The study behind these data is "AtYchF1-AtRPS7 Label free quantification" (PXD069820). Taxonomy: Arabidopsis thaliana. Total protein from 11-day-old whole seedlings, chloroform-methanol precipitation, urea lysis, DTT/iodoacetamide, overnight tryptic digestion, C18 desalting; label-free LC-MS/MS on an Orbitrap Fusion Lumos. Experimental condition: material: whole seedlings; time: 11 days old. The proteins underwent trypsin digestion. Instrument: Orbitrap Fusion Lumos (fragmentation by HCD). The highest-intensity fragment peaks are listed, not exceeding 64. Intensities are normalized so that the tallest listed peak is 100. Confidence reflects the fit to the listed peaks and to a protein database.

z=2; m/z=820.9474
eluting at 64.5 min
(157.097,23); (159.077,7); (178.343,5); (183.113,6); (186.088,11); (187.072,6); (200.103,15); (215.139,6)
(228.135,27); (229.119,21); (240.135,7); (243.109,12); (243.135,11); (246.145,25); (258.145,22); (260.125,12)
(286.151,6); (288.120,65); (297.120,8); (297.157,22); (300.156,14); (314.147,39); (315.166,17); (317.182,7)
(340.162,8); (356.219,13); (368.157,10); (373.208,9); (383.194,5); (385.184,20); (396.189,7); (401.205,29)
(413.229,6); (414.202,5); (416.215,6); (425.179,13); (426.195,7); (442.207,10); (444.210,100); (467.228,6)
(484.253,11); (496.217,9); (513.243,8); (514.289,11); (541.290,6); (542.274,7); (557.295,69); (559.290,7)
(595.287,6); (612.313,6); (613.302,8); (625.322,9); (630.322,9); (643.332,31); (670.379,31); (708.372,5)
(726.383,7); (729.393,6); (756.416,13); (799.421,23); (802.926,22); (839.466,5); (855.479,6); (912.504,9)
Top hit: [Carbamyl]-ITGEILEIVAGANAQV
Certainty: 90%
Modifications: carbamylation on the N-terminus
Molecular formula: C71H121N19O25
Calculated monoisotopic mass: 1639.8781 Da
Precursor mass error: +1.3 ppm
Backbone bonds with an ion: 12 of 15
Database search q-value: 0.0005
Residues whose order the peaks leave open: G11-N13, Q15-V16
Peaks accounted for: 246.145: y2, 317.182: y3, 559.290: y6, 630.322: y7, 729.393: y8, 157.097: b1, 258.145: b2, 315.166: b3, 444.210: b4, 557.295: b5, 670.379: b6, 799.421: b7, 912.504: b8, 228.135: y2-18, 229.119: y2-17, 300.156: y3-17, 414.202: y4-17, 613.302: y7-17, 240.135: b2-18, 297.157: b3-18, 426.195: b4-18, 416.215: a4, 159.077: int(TG), 186.088: int(AN), 187.072: int(GE), 200.103: int(AQ), 215.139: int(EI-28), 243.109: int(GAN), 243.135: int(EI), 288.120: int(TGE), 314.147: int(NAQ), 356.219: int(EIL), 385.184: int(ANAQ), 401.205: int(TGEI)